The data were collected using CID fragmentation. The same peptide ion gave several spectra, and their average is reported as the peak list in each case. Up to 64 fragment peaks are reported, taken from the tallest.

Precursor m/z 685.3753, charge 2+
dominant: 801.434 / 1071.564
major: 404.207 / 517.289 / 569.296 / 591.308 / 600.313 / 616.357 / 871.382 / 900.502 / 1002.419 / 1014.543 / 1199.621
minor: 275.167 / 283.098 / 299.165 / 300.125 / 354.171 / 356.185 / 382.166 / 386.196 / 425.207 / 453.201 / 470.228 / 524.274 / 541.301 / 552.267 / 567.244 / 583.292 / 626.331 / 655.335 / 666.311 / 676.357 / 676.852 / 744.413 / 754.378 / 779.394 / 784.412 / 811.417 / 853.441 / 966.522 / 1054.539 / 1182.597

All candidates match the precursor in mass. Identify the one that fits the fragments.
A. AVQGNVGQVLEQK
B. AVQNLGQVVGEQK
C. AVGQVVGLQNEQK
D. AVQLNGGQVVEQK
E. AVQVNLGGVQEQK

Answer: A

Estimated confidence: almost certain
What each peak is: 801.434 is y7, 1071.564 is y10, 600.313 is y11^2, 517.289 is y4, 591.308 is y11-18^2, 900.502 is y8, 616.357 is y5, 569.296 is b6, 1014.543 is y9, 1199.621 is y11, 404.207 is y3, 744.413 is y6, 299.165 is b3, 453.201 is b5-17, 470.228 is b5, 1182.597 is y11-17, 676.852 is prec-17^2, 552.267 is b6-17, 784.412 is y7-17, 386.196 is y3-18, 853.441 is b9, 541.301 is a6, 754.378 is b8, 1054.539 is y10-17, 275.167 is y2, 300.125 is QGN internal, 356.185 is b4, 676.357 is prec-18^2, 966.522 is b10